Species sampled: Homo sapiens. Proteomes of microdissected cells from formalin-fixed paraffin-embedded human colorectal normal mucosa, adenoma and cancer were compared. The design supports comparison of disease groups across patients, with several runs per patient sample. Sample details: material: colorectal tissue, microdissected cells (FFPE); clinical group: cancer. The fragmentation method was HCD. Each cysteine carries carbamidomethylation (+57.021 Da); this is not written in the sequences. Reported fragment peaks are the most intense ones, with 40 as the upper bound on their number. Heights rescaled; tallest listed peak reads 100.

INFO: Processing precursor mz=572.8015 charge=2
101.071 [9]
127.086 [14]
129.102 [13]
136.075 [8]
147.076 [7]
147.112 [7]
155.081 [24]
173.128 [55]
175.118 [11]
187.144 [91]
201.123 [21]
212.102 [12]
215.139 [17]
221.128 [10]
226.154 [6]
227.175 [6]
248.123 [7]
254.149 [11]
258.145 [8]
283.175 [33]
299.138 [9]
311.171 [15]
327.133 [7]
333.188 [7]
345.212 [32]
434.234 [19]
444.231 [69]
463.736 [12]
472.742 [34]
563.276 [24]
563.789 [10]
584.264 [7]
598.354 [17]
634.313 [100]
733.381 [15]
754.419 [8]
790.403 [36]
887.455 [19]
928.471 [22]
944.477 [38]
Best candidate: SLGPGVAETGTR - 99%
Mods: none; Mass error: +0.0 ppm; Share of listed intensity explained: 64%; Residues the ladder does not order: S1-L2, G10-T11
Labelled peaks:
127.086  internal GP-28
155.081  internal GP
173.128  a2
175.118  y1
201.123  b2
212.102  internal GPG
254.149  internal PGV
258.145  b3
311.171  internal GPGV
333.188  y3
434.234  y4
444.231  y9^2
463.736  y10-18^2
472.742  y10^2
563.276  y5
563.789  p-18^2
634.313  y6
733.381  y7
790.403  y8
887.455  y9
944.477  y10